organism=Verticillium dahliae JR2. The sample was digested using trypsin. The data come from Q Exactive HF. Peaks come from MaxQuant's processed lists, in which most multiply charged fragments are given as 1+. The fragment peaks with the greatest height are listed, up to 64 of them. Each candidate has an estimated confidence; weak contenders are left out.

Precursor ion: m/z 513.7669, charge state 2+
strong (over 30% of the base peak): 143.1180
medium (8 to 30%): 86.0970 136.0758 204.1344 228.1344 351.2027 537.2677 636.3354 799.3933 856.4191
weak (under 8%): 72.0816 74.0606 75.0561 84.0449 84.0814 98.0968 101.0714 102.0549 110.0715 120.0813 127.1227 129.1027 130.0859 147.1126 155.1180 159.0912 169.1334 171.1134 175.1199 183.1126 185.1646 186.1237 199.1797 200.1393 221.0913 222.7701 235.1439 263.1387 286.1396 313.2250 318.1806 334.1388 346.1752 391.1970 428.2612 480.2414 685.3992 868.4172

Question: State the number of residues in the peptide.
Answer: A total of 9 residues.

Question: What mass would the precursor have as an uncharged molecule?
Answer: Computed: 1025.519 Da. Method: (m/z − 1.00728) × 2.

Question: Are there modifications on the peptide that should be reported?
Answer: Yes, as follows: carbamidomethylation on the N-terminus.

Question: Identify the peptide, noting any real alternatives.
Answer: (+57.02)-IGYVGEFGK (85%)

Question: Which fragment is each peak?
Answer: 147.1126 y1, 204.1344 y2, 351.2027 y3, 480.2414 y4, 537.2677 y5, 636.3354 y6, 799.3933 y7, 856.4191 y8, 171.1134 b1, 228.1344 b2, 391.1970 b3, 129.1027 y1-H2O, 130.0859 y1-NH3, 186.1237 y2-H2O, 143.1180 a1, 200.1393 a2, 221.0913 internal GY, 235.1439 internal YV-CO, 263.1387 internal YV, 286.1396 internal VGE, 334.1388 internal GEF, 72.0816 imm(V), 84.0449 imm(E-H2O), 84.0814 imm(K-NH3), 86.0970 imm(L/I), 102.0549 imm(E), 120.0813 imm(F), 136.0758 imm(Y)

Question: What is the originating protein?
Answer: Thiamine pyrimidine synthase (BJF96_g6495, A0AA45AKF8), residues 431 to 439; it is shared, with other genes numbering 1.